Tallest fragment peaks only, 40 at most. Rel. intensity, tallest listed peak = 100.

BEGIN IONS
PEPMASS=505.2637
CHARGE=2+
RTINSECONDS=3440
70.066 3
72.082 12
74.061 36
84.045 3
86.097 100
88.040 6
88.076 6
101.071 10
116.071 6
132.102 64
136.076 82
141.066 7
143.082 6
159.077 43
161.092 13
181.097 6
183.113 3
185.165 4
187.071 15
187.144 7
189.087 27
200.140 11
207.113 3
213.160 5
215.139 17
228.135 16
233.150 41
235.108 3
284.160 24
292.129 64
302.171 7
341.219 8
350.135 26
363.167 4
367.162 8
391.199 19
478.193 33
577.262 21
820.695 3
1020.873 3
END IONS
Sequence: DAYQVLSTL, 0.99
PTMs: none | Calculated mass: 1008.5128 Da | Share of listed intensity explained: 89% | Cleavages seen: 6 of 8 | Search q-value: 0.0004
Fragment annotation:
  72.082 immonium V
  74.061 immonium T
  84.045 immonium Q-NH3
  86.097 immonium L/I
  88.040 a1
  101.071 immonium Q
  132.102 y1
  136.076 immonium Y
  159.077 a2
  161.092 internal-ST-CO
  185.165 internal-VL-CO
  187.071 b2
  189.087 internal-ST
  200.140 internal-QV-CO
  207.113 internal-AY-CO
  213.160 internal-VL
  215.139 y2-H2O
  228.135 internal-QV
  233.150 y2
  235.108 internal-AY
  292.129 internal-YQ
  302.171 y3-H2O
  341.219 internal-QVL
  350.135 b3
  363.167 internal-AYQ
  391.199 internal-YQV
  478.193 b4
  577.262 b5

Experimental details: The sample is from Homo sapiens. Experimental condition: material: ovarian tumor tissue; clinical group: high-grade serous ovarian carcinoma; extract: MHC class I immunoprecipitated peptides (W6/32). Note that the peptides were measured with no protease digestion. Instrument = Q Exactive HF.